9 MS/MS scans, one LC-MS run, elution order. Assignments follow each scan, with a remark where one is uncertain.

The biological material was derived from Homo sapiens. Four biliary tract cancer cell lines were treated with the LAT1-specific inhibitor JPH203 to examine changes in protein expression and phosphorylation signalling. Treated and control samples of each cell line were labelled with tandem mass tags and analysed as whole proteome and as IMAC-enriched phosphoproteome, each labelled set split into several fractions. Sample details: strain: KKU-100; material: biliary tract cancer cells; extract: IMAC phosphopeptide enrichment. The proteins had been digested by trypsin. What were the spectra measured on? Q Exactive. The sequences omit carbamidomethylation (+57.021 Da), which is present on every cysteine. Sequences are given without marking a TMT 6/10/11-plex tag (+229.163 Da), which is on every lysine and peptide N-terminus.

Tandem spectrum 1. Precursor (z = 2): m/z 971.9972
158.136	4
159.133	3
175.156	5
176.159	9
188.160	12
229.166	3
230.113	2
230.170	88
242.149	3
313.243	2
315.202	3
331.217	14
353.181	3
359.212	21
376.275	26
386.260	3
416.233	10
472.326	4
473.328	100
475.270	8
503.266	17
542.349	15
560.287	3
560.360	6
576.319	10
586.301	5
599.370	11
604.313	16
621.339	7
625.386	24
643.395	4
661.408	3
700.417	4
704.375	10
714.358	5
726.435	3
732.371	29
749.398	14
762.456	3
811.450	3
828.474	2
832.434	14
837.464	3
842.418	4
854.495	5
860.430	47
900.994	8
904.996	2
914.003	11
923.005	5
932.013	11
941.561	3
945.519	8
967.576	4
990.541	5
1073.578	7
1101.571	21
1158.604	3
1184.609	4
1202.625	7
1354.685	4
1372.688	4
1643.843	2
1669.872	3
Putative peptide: EGSTQQLQTTS[Phospho]PK
Confidence in the match: uncertain, 50%
Close rivals: EGSTQQLQTT[Phospho]SPK (outside chance, 25%); EGSTQQLQT[Phospho]TSPK (outside chance, 25%)
The site of the modification is ambiguous.
Protein's organism: Homo sapiens | Measured neutral mass: 1941.980 Da
Annotated peaks under the best match: 230.113 (internal-TQ), 230.170 (intact tag), 242.149 (internal-QL), 331.217 (a1+), 359.212 (b1+), 376.275 (y1+), 416.233 (b2+), 473.328 (y2+), 475.270 (a3+), 503.266 (b3+), 542.349 (y3-H3PO4+), 576.319 (a4+), 586.301 (b4-H2O+), 604.313 (b4+), 643.395 (y4-H3PO4+), 704.375 (a5+), 714.358 (b5-H2O+), 732.371 (b5+), 832.434 (a6+), 842.418 (y5+), 860.430 (b6+), 923.005 (precursor-H3PO4++), 1073.578 (a8+), 1101.571 (b8+), 1184.609 (b9-H2O+), 1202.625 (b9+), 1372.688 (b11-H3PO4+)

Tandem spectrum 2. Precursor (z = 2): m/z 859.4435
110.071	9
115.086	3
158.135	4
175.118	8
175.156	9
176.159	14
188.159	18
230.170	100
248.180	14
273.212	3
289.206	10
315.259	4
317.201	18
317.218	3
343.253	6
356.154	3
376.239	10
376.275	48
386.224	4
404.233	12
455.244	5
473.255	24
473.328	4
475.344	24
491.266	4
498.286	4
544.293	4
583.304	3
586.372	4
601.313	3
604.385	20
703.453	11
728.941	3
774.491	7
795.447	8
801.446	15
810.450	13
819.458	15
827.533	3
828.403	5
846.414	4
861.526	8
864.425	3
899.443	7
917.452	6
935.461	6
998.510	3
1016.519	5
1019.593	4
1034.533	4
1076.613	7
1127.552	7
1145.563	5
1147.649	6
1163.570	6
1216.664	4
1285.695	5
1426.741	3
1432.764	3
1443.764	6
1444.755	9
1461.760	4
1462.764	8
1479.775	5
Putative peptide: SSS[Phospho]AGGTSAVEVK
Confidence in the match: secure, 98%
Close rivals: none
Mass error: +1.4 ppm | Share of listed intensity explained: 60% | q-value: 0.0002 | Protein's organism: Homo sapiens | Measured neutral mass: 1716.872 Da
Annotated peaks: 230.170 (intact tag), 289.206 (a1+), 317.201 (b1+), 376.239 (a2+), 376.275 (y1+), 386.224 (b2-H2O+), 404.233 (b2+), 473.255 (b3-H3PO4+), 475.344 (y2+), 544.293 (b4-H3PO4+), 586.372 (y3-H2O+), 601.313 (b5-H3PO4+), 604.385 (y3+), 703.453 (y4+), 774.491 (y5+), 810.450 (precursor-H3PO4++), 846.414 (b8-H3PO4+), 861.526 (y6+), 917.452 (b9-H3PO4+), 1016.519 (b10-H3PO4+), 1019.593 (y8+), 1076.613 (y9+), 1145.563 (b11-H3PO4+), 1147.649 (y10+), 1216.664 (y11-H3PO4+)

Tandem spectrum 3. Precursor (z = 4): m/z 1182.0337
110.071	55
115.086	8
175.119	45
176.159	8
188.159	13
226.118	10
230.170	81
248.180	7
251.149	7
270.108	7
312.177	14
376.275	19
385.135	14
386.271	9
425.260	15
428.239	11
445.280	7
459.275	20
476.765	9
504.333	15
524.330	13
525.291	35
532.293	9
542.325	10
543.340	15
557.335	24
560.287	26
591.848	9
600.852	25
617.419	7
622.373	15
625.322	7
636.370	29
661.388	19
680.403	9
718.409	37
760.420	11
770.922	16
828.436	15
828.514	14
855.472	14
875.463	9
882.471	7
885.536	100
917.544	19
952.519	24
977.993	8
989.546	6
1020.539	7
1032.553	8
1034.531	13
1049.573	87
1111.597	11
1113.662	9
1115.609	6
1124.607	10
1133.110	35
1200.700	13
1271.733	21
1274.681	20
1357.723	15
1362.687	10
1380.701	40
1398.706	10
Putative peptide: GSGEKPVSAPGDDTES[Phospho]LHS[Phospho]QGEEEFDM[Oxidation]PQPPHGHVLHR
Confidence in the match: uncertain, 55%
Close rivals: GSGEKPVSAPGDDT[Phospho]ESLHS[Phospho]QGEEEFDM[Oxidation]PQPPHGHVLHR (uncertain, 40%)
The site of the modification is ambiguous.
Protein's organism: Homo sapiens | Measured neutral mass: 4724.106 Da
Annotated peaks under the best match: 110.071 (H immonium), 175.119 (y1+), 226.118 (internal-PQ), 230.170 (intact tag), 251.149 (internal-LH), 270.108 (internal-PGD), 312.177 (y2+), 385.135 (internal-PGDD), 425.260 (y3+), 428.239 (y7++), 459.275 (b5++), 476.765 (y8++), 524.330 (y4+), 525.291 (y9++), 532.293 (a4+), 557.335 (b7++), 560.287 (b4+), 591.848 (b8-H2O++), 600.852 (b8++), 625.322 (internal-PPHGHV), 636.370 (b9++), 661.388 (y5+), 718.409 (y6+), 770.922 (b12++), 828.436 (b13++), 855.472 (y7+), 917.544 (b5+), 952.519 (y8+), 977.993 (b16-H3PO4++), 1032.553 (y9-NH3+), 1034.531 (b17-H3PO4++), 1049.573 (y9+), 1113.662 (b7+), 1200.700 (b8+), 1271.733 (b9+), 1274.681 (y11+), 1357.723 (y12-CH4SO+)

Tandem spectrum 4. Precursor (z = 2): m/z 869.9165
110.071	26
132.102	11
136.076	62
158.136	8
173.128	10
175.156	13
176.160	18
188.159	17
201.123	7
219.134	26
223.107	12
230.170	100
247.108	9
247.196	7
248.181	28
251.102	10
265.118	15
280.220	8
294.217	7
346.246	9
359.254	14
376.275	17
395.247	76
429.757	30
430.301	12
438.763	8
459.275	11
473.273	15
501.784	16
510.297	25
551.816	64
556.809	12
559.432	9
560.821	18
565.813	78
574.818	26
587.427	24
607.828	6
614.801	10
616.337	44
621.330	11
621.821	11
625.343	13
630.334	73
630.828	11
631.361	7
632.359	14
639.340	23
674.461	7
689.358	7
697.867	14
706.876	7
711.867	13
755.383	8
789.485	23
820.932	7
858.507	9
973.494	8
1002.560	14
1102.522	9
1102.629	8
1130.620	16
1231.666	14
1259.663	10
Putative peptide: KSDS[Phospho]SGQEYSL
Confidence in the match: uncertain, 55%
Close rivals: KSDSS[Phospho]GQEYSL (uncertain, 45%)
The site of the modification is ambiguous.
Protein's organism: Homo sapiens | Measured neutral mass: 1737.818 Da
Annotated peaks under the best match: 132.102 (y1+), 136.076 (Y immonium), 201.123 (y2-H2O+), 219.134 (y2+), 230.170 (intact tag), 473.273 (b5-H3PO4++), 501.784 (b6-H3PO4++), 559.432 (a1+), 565.813 (b7-H3PO4++), 587.427 (b1+), 614.801 (b7++), 630.334 (b8-H3PO4++), 674.461 (b2+), 711.867 (b9-H3PO4++), 755.383 (b10-H3PO4++), 789.485 (b3+), 820.932 (precursor-H3PO4++), 858.507 (b4-H3PO4+), 1002.560 (b6-H3PO4+), 1130.620 (b7-H3PO4+), 1259.663 (b8-H3PO4+)

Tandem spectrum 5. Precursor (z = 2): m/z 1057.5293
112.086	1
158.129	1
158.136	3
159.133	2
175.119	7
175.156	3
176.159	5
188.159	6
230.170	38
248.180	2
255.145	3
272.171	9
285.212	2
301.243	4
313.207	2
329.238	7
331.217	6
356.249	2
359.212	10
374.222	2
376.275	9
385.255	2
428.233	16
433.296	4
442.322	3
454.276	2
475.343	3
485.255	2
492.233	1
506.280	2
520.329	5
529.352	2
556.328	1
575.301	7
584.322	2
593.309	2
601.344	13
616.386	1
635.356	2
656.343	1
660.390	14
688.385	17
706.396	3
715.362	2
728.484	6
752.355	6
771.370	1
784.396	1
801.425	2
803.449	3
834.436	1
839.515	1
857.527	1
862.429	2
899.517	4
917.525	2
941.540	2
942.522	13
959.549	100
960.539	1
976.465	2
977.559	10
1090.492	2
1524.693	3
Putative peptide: VLSST[Phospho]SEEDEPGVVK
Confidence in the match: uncertain, 55%
Close rivals: VLSSTS[Phospho]EEDEPGVVK (outside chance, 30%)
The site of the modification is ambiguous.
Protein's organism: Homo sapiens | Measured neutral mass: 2113.044 Da
Annotated peaks under the best match: 230.170 (intact tag), 301.243 (a1+), 329.238 (b1+), 376.275 (y1+), 442.322 (b2+), 475.343 (y2+), 529.352 (b3+), 616.386 (b4+), 728.484 (y5+), 839.515 (y6-H2O+), 857.527 (y6+)

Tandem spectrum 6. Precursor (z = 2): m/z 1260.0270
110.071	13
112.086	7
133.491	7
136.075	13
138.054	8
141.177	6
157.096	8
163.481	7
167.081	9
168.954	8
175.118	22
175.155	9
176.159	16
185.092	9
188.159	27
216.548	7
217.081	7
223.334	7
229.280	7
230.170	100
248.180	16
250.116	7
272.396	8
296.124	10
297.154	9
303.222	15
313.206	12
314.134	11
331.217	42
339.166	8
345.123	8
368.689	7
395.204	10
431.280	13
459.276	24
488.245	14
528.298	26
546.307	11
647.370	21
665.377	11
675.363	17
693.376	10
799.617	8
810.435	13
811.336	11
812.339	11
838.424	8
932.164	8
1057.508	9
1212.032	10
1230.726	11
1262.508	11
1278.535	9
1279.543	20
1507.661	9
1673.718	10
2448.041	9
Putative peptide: TQSFYMSS[Phospho]PGPSEYCPSER
Confidence in the match: uncertain, 55%
Close rivals: TQSFYMS[Phospho]SPGPSEYCPSER (outside chance, 20%); TQS[Phospho]FYMSSPGPSEYCPSER (outside chance, 5%)
The site of the modification is ambiguous.
Protein's organism: Homo sapiens | Measured neutral mass: 2518.039 Da
Annotated peaks under the best match: 112.086 (R-NH3 immonium), 136.075 (Y immonium), 175.118 (y1+), 230.170 (intact tag), 296.124 (internal-PSE-H2O), 303.222 (a1+), 314.134 (internal-PSE), 331.217 (b1+), 339.166 (internal-PGPS), 345.123 (internal-CPS), 431.280 (a2+), 459.276 (b2+), 488.245 (y4+), 528.298 (b3-H2O+), 546.307 (b3+), 665.377 (a4+), 675.363 (b4-H2O+), 693.376 (b4+), 811.336 (y6+), 812.339 (y6+ iso1), 838.424 (b5-H2O+), 1278.535 (y11+)

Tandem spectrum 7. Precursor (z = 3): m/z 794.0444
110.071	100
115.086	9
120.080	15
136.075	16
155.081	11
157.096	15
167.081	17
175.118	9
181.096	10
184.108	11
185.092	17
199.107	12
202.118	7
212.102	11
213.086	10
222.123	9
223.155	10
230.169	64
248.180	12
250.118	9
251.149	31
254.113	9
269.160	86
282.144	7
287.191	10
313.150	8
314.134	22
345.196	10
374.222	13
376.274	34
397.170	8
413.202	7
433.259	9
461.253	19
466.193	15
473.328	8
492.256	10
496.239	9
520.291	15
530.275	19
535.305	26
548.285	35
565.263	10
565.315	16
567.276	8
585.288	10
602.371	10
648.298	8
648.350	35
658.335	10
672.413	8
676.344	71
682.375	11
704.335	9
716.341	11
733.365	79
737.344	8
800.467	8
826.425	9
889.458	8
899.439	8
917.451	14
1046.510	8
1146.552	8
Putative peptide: GSSSQGPSQTST[Phospho]PTDVTAIHL
Confidence in the match: favoured, 65%
Close rivals: GSSSQGPSQTS[Phospho]TPTDVTAIHL (outside chance, 15%); GSSSQGPSQTSTPT[Phospho]DVTAIHL (outside chance, 10%)
The site of the modification is ambiguous.
Protein's organism: Homo sapiens | Measured neutral mass: 2379.111 Da
Annotated peaks under the best match: 110.071 (H immonium), 155.081 (internal-GP), 157.096 (internal-PS-CO), 167.081 (internal-PS-H2O), 181.096 (internal-PT-H2O), 185.092 (internal-PS), 199.107 (internal-PT), 230.169 (intact tag), 251.149 (y2-H2O+), 269.160 (y2+), 287.191 (b1+), 313.150 (internal-PSQ), 314.134 (internal-PTD), 374.222 (b2+), 413.202 (internal-PTDV), 433.259 (a3+), 461.253 (b3+), 520.291 (a4+), 530.275 (b4-H2O+), 548.285 (b4+), 565.263 (y10-H2O++), 585.288 (internal-PTDVTA), 648.350 (a5+), 658.335 (b5-H2O+), 676.344 (b5+), 716.341 (b6-NH3+), 733.365 (b6+), 889.458 (a8+), 899.439 (b8-H2O+), 917.451 (b8+), 1146.552 (b10+)

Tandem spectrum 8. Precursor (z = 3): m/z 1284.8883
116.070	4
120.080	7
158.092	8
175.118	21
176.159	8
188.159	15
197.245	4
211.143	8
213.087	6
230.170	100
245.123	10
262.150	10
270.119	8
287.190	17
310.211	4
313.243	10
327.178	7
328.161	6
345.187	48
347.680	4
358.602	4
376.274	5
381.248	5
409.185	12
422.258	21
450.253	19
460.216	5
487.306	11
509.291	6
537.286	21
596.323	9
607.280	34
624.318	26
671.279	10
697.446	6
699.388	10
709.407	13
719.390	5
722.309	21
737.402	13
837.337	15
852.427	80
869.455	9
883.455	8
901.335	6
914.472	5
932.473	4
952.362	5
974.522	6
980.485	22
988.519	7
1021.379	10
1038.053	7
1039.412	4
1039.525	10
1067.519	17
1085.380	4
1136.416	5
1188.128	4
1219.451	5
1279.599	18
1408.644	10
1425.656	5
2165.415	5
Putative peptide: GYSSLDQSPDEKPLVALDT[Phospho]DS[Phospho]DDDFDM[Oxidation]SR
Confidence in the match: secure, 99%
Close rivals: none
Mass error: +0.4 ppm | Share of listed intensity explained: 84% | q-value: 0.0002 | Protein's organism: Homo sapiens | Measured neutral mass: 3851.643 Da
Annotated peaks: 120.080 (F immonium), 158.092 (y1-NH3+), 175.118 (y1+), 211.143 (internal-PL), 213.087 (internal-PD), 230.170 (intact tag), 245.123 (y2-NH3+), 262.150 (y2+), 287.190 (b1+), 310.211 (internal-PLV), 345.187 (y3-CH4SO+), 381.248 (internal-PLVA), 409.185 (y3+), 422.258 (a2+), 450.253 (b2+), 460.216 (y4-CH4SO+), 487.306 (internal-EK), 509.291 (a3+), 537.286 (b3+), 596.323 (a4+), 607.280 (y5-CH4SO+), 624.318 (b4+), 671.279 (y5+), 697.446 (internal-EKPL), 699.388 (internal-PDEK), 709.407 (a5+), 719.390 (b5-H2O+), 722.309 (y6-CH4SO+), 737.402 (b5+), 837.337 (y7-CH4SO+), 852.427 (b6+), 883.455 (b12++), 901.335 (y7+), 952.362 (y8-CH4SO+), 980.485 (b7+), 988.519 (b14++), 1038.053 (b15++), 1039.525 (a8+), 1067.519 (b8+), 1085.380 (y9-H3PO4+), 1279.599 (b10+), 1408.644 (b11+)

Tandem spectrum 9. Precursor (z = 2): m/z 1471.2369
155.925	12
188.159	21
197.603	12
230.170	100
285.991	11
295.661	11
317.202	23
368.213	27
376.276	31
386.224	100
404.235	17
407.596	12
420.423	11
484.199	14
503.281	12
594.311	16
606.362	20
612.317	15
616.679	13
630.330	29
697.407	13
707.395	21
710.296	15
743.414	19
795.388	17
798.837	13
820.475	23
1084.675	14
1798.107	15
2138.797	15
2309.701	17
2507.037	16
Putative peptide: SSPELLPSGVTDENEVTT[Phospho]AVTEK
Confidence in the match: outside chance, 25%
Close rivals: SSPELLPS[Phospho]GVTDENEVTTAVTEK (outside chance, 20%); SSPELLPSGVTDENEVT[Phospho]TAVTEK (outside chance, 20%); SSPELLPSGVT[Phospho]DENEVTTAVTEK (outside chance, 15%)
The site of the modification is ambiguous.
Measured neutral mass: 2940.459 Da
Annotated peaks under the best match: 230.170 (intact tag), 317.202 (b1+), 376.276 (y1+), 386.224 (b2-H2O+), 404.235 (b2+), 606.362 (y3+), 612.317 (b4-H2O+), 630.330 (b4+), 743.414 (b5+)